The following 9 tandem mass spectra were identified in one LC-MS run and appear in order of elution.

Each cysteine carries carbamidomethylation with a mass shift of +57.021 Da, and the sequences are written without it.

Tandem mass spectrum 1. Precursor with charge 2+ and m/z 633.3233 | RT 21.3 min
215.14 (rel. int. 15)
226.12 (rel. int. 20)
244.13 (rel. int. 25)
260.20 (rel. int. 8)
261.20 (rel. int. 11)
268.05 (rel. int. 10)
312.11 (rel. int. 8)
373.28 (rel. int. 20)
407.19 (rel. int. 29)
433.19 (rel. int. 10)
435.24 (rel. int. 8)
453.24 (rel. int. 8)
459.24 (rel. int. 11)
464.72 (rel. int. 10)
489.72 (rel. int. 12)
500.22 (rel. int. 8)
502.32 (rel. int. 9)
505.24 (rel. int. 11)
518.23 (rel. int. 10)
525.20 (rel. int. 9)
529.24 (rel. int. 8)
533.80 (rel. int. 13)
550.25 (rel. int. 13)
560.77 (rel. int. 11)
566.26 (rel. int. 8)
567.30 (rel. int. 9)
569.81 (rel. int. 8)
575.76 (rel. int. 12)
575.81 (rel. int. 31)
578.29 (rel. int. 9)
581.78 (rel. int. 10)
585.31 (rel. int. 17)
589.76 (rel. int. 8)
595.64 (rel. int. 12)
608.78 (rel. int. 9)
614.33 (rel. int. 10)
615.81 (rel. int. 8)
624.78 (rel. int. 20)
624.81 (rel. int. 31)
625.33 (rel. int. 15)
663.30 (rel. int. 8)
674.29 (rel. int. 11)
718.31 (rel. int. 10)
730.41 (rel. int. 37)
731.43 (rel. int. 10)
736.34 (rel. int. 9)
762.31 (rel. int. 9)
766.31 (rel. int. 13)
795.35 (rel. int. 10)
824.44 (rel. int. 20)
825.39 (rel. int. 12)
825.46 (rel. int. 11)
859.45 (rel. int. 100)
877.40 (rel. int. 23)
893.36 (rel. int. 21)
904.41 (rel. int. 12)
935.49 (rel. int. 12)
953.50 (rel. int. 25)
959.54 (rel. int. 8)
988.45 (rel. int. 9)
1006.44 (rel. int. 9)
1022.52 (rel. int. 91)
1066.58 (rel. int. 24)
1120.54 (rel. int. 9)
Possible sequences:
  DKYENNELLK: almost certain
Explained peaks:
m/z 859.45: y7
m/z 1022.52: y8
m/z 730.41: y6
m/z 624.81: precursor-NH3 2+
m/z 575.81: y9 2+
m/z 407.19: b3
m/z 244.13: b2
m/z 893.36: b7
m/z 226.12: b2-H2O
m/z 373.28: y3
m/z 518.23: b4-H2O
m/z 502.32: y4
m/z 567.30: y9-NH3 2+
m/z 1006.44: b8
m/z 988.45: b8-H2O
m/z 260.20: y2

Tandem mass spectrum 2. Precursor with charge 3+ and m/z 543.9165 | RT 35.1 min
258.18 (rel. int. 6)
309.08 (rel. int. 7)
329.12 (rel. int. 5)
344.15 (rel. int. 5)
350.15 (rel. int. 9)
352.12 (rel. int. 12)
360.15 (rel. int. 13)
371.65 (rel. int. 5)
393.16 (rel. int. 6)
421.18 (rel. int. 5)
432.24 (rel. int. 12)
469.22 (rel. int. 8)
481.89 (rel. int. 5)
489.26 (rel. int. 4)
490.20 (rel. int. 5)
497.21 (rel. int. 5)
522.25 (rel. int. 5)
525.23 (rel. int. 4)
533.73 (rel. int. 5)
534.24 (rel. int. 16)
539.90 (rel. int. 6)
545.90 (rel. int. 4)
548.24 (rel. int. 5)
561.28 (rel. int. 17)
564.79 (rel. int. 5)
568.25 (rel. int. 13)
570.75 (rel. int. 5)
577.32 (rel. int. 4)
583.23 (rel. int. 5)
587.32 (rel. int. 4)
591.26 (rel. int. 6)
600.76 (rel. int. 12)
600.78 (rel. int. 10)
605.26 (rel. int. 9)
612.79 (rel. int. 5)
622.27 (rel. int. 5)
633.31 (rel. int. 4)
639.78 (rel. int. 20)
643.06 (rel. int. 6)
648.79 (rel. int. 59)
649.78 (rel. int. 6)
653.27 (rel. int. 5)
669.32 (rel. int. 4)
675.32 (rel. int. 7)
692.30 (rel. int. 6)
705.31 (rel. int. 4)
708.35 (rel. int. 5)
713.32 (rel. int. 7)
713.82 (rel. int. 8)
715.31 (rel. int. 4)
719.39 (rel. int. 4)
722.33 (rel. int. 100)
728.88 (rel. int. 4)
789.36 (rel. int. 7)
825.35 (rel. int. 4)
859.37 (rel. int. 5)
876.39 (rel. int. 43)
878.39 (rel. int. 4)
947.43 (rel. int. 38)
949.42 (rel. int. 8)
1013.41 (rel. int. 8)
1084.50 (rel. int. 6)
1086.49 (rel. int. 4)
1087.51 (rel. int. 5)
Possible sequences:
  SVFPDHASNNEWAR: almost certain
Explained peaks:
m/z 722.33: y12 2+
m/z 648.79: y11 2+
m/z 876.39: y7
m/z 947.43: y8
m/z 639.78: y11-H2O 2+
m/z 561.28: y4
m/z 534.24: y9-NH3 2+
m/z 360.15: int(FPD)
m/z 432.24: y3
m/z 713.82: y12-NH3 2+
m/z 469.22: b9-H2O 2+
m/z 675.32: y5
m/z 789.36: y6
m/z 713.32: y12-H2O 2+
m/z 591.26: b11-NH3 2+
m/z 1084.50: y9
m/z 421.18: int(PDHA)
m/z 859.37: y7-NH3
m/z 481.89: y12 3+
m/z 497.21: int(FPDH)
m/z 533.73: y9-H2O 2+

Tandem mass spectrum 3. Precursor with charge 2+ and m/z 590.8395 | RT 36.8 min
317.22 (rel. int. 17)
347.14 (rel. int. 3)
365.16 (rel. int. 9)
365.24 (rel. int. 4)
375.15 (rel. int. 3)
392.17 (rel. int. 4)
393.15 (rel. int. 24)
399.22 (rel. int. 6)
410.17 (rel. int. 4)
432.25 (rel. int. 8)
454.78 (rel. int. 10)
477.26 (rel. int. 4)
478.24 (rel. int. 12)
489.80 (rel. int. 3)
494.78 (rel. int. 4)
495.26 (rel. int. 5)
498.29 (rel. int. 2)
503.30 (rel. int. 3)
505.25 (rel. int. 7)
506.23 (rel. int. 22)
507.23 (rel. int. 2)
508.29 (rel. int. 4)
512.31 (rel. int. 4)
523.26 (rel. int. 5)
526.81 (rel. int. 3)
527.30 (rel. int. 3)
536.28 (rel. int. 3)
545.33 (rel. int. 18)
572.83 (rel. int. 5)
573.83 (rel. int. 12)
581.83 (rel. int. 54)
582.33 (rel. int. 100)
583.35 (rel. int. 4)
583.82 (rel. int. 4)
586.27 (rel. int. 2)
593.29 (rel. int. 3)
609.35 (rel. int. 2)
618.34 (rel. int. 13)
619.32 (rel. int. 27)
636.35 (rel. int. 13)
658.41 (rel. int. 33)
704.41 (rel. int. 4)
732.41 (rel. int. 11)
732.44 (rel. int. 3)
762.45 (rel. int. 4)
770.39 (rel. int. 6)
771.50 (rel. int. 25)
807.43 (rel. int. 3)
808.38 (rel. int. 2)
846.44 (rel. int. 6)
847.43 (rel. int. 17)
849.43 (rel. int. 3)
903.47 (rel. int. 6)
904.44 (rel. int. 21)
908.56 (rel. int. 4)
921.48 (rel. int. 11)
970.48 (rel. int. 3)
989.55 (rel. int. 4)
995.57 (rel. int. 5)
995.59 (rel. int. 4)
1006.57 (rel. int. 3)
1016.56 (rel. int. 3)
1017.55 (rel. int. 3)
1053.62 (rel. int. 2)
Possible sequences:
  QGSHLLIDGLK: almost certain
Explained peaks:
m/z 582.33: precursor-NH3 2+
m/z 581.83: precursor-H2O 2+
m/z 658.41: y6
m/z 619.32: b6-NH3
m/z 771.50: y7
m/z 393.15: b4-NH3
m/z 506.23: b5-NH3
m/z 904.44: b9-NH3
m/z 545.33: y5
m/z 847.43: b8-NH3
m/z 317.22: y3
m/z 618.34: b6-H2O
m/z 636.35: b6
m/z 732.41: b7-NH3
m/z 921.48: b9
m/z 454.78: y8 2+
m/z 432.25: y4
m/z 505.25: b5-H2O
m/z 903.47: b9-H2O
m/z 846.44: b8-H2O
m/z 399.22: int(LIDG)
m/z 523.26: b5
m/z 495.26: a5
m/z 995.59: y9
m/z 410.17: b4
m/z 908.56: y8
m/z 392.17: b4-H2O
m/z 526.81: y10 2+
m/z 1017.55: b10-NH3
m/z 1016.56: b10-H2O
m/z 498.29: y9 2+

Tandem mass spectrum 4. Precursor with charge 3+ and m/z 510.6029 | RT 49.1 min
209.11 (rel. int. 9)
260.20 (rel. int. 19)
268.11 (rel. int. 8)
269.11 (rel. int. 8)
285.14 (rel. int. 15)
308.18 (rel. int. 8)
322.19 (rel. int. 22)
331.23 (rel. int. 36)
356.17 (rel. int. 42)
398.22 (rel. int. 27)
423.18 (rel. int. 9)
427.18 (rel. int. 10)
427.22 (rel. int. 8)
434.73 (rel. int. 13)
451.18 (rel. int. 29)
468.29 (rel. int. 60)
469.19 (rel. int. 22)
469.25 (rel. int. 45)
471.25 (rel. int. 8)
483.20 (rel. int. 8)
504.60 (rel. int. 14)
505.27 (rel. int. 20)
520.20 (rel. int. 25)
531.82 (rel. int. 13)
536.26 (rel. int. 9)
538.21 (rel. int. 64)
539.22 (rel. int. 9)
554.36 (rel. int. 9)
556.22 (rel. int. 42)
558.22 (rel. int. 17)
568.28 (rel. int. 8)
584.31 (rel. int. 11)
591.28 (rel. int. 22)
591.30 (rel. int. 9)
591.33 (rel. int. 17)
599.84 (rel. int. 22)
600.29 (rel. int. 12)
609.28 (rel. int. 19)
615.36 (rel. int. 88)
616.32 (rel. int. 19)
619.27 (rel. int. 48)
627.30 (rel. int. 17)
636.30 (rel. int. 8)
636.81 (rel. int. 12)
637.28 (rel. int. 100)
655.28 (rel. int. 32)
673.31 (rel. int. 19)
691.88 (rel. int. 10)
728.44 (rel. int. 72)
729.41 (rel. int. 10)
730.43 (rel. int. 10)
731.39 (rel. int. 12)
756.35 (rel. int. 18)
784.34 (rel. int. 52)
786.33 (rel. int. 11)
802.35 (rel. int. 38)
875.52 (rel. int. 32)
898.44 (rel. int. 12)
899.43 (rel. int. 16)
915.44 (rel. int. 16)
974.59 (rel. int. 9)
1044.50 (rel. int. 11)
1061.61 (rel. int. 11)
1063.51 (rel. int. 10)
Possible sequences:
  EAMHSVFLFHAIK: almost certain
Explained peaks:
m/z 637.28: b6-H2O
m/z 615.36: y5
m/z 728.44: y6
m/z 538.21: b5-H2O
m/z 468.29: y4
m/z 784.34: b7-H2O
m/z 469.25: int(LFHA)
m/z 356.17: int(FHA)
m/z 556.22: b5
m/z 802.35: b7
m/z 331.23: y3
m/z 655.28: b6
m/z 875.52: y7
m/z 451.18: b4-H2O
m/z 398.22: int(LFH)
m/z 469.19: b4
m/z 322.19: int(HAI)
m/z 591.28: b10-H2O 2+
m/z 599.84: y10 2+
m/z 260.20: y2
m/z 627.30: a6
m/z 591.33: y10-NH3 2+
m/z 915.44: b8
m/z 285.14: int(FH)
m/z 504.60: precursor-H2O 3+
m/z 600.29: b10 2+
m/z 1044.50: b9-H2O
m/z 1061.61: y9
m/z 691.88: y12-H2O 2+
m/z 427.18: int(AMHS)
m/z 974.59: y8
m/z 209.11: int(HA)
m/z 308.18: y5 2+
m/z 269.11: int(MH)

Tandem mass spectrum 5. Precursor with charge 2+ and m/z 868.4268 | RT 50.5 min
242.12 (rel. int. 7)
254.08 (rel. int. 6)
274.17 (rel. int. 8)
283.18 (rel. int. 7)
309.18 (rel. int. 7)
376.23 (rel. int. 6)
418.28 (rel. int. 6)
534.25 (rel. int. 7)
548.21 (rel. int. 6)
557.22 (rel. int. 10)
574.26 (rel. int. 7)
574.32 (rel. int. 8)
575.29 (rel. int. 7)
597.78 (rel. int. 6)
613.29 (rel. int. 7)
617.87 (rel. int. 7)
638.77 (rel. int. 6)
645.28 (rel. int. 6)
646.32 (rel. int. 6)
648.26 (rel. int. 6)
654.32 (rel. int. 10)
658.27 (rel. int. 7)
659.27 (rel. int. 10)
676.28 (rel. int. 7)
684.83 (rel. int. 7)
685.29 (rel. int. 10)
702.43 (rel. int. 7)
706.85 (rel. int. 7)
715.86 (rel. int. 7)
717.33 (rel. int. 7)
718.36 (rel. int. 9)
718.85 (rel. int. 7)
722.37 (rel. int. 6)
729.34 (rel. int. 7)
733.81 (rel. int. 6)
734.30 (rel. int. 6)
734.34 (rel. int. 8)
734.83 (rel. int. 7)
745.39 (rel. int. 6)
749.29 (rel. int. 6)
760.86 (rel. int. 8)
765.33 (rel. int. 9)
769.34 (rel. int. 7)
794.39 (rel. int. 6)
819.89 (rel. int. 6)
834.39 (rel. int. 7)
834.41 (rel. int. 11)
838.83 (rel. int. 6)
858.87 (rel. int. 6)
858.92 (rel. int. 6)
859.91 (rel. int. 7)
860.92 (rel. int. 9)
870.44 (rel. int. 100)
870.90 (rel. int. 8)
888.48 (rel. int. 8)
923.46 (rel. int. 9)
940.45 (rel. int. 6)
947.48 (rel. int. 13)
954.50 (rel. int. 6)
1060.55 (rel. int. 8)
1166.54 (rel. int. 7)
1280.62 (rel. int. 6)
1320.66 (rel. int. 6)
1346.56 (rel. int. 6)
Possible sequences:
  TDAESATLLTSNIDER: highly likely
Explained peaks:
m/z 947.48: y8
m/z 557.22: b6-H2O
m/z 1060.55: y9
m/z 658.27: b7-H2O
m/z 834.39: y7
m/z 676.28: b7
m/z 715.86: y13-H2O 2+
m/z 859.91: precursor-NH3 2+
m/z 646.32: y5

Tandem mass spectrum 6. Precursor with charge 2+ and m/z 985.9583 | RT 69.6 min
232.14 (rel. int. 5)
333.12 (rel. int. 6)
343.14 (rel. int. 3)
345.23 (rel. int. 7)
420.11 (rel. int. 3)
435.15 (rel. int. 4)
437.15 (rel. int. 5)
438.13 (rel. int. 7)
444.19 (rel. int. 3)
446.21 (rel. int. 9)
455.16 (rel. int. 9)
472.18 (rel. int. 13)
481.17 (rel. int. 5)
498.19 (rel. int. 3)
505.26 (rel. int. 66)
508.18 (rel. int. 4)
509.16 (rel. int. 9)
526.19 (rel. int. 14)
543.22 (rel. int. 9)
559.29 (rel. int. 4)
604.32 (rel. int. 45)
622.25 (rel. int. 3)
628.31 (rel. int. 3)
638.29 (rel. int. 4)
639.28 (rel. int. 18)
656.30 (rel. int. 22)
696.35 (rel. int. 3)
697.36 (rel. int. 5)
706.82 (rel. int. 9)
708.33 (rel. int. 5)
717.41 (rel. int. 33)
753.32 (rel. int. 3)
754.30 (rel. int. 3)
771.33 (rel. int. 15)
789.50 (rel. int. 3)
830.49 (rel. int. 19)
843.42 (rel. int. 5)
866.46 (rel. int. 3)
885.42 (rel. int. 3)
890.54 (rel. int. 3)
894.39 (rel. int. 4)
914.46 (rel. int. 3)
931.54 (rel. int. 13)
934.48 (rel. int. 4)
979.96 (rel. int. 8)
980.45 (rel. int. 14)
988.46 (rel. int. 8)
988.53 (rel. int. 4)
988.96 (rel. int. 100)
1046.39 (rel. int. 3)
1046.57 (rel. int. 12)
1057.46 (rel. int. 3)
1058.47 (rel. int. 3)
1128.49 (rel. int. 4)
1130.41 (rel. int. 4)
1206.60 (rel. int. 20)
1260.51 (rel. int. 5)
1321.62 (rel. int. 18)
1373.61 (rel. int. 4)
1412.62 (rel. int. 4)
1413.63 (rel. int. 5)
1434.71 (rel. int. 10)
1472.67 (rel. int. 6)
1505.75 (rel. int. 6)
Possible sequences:
  SNMLIHFAYADFEEQR: highly likely
Explained peaks:
m/z 706.82: y11 2+
m/z 446.21: b4
m/z 333.12: b3
m/z 843.42: b7
m/z 708.33: y5
m/z 1413.63: y11 M+1
m/z 1128.49: y9
m/z 1412.62: y11
m/z 559.29: b5
m/z 638.29: y10 2+
m/z 894.39: y7
m/z 696.35: b6
m/z 1058.47: y8 M+1
m/z 914.46: b8
m/z 885.42: y14 2+
m/z 1057.46: y8

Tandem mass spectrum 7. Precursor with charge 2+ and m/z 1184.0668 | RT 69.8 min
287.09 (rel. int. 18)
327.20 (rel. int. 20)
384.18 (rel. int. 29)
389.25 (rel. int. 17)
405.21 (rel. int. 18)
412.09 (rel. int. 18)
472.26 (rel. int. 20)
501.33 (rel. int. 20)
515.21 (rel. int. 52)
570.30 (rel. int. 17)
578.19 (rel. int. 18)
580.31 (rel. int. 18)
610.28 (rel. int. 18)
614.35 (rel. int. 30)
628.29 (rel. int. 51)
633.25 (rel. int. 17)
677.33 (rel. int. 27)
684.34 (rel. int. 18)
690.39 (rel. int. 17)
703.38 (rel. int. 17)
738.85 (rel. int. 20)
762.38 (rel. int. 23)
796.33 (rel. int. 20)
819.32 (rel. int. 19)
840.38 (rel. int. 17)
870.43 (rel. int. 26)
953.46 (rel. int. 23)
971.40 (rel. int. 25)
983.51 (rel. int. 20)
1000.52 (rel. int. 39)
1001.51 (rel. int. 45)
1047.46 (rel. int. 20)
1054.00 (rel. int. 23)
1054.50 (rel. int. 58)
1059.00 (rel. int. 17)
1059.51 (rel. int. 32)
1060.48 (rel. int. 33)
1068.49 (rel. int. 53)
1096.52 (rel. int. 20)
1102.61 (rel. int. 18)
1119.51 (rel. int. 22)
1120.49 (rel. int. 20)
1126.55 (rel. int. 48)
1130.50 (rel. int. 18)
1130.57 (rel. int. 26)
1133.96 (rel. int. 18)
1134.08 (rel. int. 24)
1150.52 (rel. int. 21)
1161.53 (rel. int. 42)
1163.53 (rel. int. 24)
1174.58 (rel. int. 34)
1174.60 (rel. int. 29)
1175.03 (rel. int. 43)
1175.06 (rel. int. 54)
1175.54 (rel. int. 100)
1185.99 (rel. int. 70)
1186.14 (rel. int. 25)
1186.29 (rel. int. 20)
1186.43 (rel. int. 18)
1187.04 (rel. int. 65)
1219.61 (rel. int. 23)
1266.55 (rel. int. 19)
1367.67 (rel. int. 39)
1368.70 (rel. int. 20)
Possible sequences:
  DGNDLLSTFSVHQSYLANTER: highly likely
Explained peaks:
m/z 1175.54: precursor-NH3 2+
m/z 1175.06: precursor-H2O 2+
m/z 515.21: b5
m/z 628.29: b6
m/z 1126.55: y20 2+
m/z 870.43: y15 2+
m/z 953.46: y8
m/z 983.51: y17 2+
m/z 610.28: b6-H2O
m/z 405.21: y3
m/z 703.38: y6

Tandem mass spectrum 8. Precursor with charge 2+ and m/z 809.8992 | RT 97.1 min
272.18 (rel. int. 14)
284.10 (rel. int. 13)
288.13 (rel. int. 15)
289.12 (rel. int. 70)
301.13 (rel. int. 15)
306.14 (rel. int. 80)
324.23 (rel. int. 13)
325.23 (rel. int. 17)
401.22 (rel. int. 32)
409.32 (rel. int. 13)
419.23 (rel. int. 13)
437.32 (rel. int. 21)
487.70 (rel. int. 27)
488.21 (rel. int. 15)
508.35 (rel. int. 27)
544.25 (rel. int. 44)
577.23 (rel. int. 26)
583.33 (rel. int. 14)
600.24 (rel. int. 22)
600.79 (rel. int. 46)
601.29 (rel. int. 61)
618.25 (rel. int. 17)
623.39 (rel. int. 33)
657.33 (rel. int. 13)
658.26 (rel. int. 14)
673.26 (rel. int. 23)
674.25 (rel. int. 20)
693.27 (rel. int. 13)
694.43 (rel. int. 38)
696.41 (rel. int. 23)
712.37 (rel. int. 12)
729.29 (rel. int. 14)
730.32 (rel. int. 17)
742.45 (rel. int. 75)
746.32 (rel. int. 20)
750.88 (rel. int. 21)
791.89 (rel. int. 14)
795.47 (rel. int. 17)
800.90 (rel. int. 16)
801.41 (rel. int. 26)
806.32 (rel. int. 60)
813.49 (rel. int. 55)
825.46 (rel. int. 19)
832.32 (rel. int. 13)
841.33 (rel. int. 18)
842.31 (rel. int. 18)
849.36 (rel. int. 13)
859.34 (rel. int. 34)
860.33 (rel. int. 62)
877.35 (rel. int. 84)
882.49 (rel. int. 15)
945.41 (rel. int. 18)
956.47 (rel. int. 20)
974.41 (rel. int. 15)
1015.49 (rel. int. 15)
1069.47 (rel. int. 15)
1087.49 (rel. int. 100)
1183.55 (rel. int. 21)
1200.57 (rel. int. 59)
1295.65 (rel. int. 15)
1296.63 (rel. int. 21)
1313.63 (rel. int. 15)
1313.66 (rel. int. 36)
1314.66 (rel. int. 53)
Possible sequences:
  WNTSEGMAPILLWT: almost certain
Explained peaks:
m/z 1087.49: b10
m/z 877.35: b8
m/z 306.14: y2
m/z 742.45: y6
m/z 860.33: b8-NH3
m/z 806.32: b7
m/z 1200.57: b11
m/z 813.49: y7
m/z 1314.66: b12 M+1
m/z 1313.66: b12
m/z 859.34: b8-H2O
m/z 623.39: int(PILLW)
m/z 401.22: y3-H2O
m/z 801.41: precursor-H2O 2+ M+1
m/z 600.24: b5-H2O
m/z 1296.63: b12-NH3
m/z 1183.55: b11-NH3
m/z 437.32: int(PILL)
m/z 795.47: y7-H2O
m/z 618.25: b5
m/z 800.90: precursor-H2O 2+
m/z 288.13: y2-H2O
m/z 1295.65: b12-H2O
m/z 301.13: b2
m/z 1069.47: b10-H2O
m/z 974.41: b9
m/z 419.23: y3
m/z 849.36: a8
m/z 324.23: int(PIL)
m/z 284.10: b2-NH3

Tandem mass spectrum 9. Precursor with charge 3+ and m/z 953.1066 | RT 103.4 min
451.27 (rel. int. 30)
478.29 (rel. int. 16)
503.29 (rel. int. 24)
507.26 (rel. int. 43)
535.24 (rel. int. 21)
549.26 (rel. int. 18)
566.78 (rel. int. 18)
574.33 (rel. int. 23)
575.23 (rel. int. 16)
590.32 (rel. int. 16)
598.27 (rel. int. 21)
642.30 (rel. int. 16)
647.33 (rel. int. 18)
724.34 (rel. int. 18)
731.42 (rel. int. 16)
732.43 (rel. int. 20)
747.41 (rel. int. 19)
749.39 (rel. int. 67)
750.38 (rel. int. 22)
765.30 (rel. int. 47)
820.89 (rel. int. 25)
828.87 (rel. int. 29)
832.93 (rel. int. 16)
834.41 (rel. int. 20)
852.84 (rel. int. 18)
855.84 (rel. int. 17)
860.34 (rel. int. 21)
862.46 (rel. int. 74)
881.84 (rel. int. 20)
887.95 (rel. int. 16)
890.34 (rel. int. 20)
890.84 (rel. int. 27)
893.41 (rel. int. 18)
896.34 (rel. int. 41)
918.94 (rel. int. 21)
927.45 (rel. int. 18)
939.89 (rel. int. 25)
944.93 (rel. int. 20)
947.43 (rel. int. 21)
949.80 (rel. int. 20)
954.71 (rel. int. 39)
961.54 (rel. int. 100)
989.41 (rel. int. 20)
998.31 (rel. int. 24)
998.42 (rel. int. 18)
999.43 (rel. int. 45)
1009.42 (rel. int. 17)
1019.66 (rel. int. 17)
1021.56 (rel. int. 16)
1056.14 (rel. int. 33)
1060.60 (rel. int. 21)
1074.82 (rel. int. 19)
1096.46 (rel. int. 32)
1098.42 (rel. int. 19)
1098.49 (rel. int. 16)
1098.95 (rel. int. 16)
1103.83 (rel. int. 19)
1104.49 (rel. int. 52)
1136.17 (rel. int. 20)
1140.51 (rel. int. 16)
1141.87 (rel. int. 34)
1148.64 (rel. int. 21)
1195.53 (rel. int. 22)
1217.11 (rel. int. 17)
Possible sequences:
  DVYHFMGCSSFSEYSVVLEISLCK: highly likely
Explained peaks:
m/z 961.54: y8
m/z 862.46: y7
m/z 749.39: y6
m/z 765.30: b13-H2O 2+
m/z 507.26: y4
m/z 890.84: b15-H2O 2+ M+1
m/z 939.89: b16-H2O 2+
m/z 574.33: y10 2+
m/z 947.43: precursor-NH3 3+
m/z 1060.60: y9
m/z 890.34: b15-H2O 2+
m/z 989.41: b17-H2O 2+
m/z 998.42: b17 2+
m/z 647.33: y11-NH3 2+
m/z 855.84: b14 2+
m/z 1098.49: y19 2+

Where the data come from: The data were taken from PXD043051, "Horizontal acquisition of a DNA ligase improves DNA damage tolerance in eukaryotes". In terms of species, the sample is from Adineta vaga. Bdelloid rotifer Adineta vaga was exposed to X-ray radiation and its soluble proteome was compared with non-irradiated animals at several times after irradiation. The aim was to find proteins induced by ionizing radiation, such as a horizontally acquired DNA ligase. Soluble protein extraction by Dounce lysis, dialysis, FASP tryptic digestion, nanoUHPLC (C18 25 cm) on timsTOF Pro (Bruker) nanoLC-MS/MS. Sample conditions: material: whole animal soluble protein extract. Digested with trypsin. Recorded on timsTOF Pro.